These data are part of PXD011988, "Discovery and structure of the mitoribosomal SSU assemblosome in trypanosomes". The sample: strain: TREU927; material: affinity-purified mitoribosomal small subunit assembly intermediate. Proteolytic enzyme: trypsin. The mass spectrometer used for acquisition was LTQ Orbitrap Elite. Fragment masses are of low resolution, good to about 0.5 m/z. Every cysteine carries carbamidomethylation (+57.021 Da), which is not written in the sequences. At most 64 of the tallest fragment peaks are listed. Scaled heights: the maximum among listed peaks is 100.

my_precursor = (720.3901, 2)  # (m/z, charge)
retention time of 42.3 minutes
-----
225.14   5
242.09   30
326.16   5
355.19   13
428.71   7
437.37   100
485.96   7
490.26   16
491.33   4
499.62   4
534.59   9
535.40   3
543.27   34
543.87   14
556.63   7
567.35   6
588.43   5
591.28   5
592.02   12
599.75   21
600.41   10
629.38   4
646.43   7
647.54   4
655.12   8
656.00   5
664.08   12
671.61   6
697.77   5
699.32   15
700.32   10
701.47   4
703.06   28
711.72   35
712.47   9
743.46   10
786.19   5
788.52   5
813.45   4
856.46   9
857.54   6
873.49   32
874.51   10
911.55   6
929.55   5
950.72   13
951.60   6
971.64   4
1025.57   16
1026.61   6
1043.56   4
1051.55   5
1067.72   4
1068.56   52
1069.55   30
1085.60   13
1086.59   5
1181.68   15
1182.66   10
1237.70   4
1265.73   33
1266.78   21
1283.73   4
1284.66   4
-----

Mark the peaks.
225.14,b2-NH3
242.09,b2
355.19,b3
437.37,y6²⁺
490.26,y3
491.33,y3+i
543.27,y8²⁺
567.35,b5
599.75,y9²⁺
629.38,y4-NH3
646.43,y4
647.54,y4+i
664.08,y10²⁺
711.72,prec-H2O²⁺
743.46,y5-NH3
856.46,y6-NH3
857.54,y6-NH3+i
873.49,y6
874.51,y6+i
1068.56,y8-NH3
1069.55,y8-NH3+i
1085.60,y8
1086.59,y8+i
1181.68,y9-NH3
1182.66,y9-NH3+i
1237.70,a10
1265.73,b10
1266.78,b10+i

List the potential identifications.
LQLPDINRWER 99%

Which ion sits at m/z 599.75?
The peak at m/z 599.75 is assigned to y9²⁺, which represents the last 9 residues (LPDINRWER), charge 2+.

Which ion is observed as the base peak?
Peak m/z 437.37 -> y6²⁺: the last 6 residues (INRWER), charge 2+.